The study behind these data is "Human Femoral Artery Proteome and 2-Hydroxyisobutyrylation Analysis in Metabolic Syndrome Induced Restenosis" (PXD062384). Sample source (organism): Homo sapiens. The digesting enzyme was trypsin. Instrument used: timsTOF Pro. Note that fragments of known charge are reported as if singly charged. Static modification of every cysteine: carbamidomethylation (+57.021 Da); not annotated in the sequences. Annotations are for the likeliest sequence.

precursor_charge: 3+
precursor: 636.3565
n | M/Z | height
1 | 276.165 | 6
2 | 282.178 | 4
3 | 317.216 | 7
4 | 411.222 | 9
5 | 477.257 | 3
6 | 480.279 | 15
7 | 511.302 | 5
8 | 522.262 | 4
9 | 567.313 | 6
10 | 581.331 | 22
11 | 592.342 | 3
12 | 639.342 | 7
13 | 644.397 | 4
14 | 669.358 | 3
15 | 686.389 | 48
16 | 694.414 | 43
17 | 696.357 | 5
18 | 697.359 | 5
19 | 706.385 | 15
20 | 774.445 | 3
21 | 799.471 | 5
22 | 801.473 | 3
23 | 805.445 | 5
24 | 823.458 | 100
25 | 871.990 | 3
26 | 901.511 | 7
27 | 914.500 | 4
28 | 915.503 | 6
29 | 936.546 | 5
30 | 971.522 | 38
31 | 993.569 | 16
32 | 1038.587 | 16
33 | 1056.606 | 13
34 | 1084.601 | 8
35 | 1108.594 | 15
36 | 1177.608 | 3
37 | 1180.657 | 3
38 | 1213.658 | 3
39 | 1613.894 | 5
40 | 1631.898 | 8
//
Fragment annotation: 317.216 = y3, 480.279 = y4, 581.331 = y5, 694.414 = y6, 823.458 = y7, 936.546 = y8, 993.569 = y9, 1108.594 = y10, 1631.898 = y15, 276.165 = b2, 686.389 = b6, 799.471 = b7, 914.500 = b8, 971.522 = b9, 1084.601 = b10, 1213.658 = b11, 805.445 = y7-H2O, 1613.894 = y15-H2O, 871.990 = y16-NH3²⁺, 669.358 = b6-NH3, 477.257 = b9-H2O²⁺, 1056.606 = a10, 411.222 = int(PLAE)
Best candidate: FKPLAEIDGIELTYGIK [very high, 99%]
Modified residues: none; Molecular formula: C90H143N19O26; Theoretical neutral mass: 1906.0452 Da; Explained intensity: 80%; Backbone bonds with an ion: 10 of 16; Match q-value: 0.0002; Taxon: Homo sapiens; Stretches of unproven order: F1-K2, P3-E6, G15-K17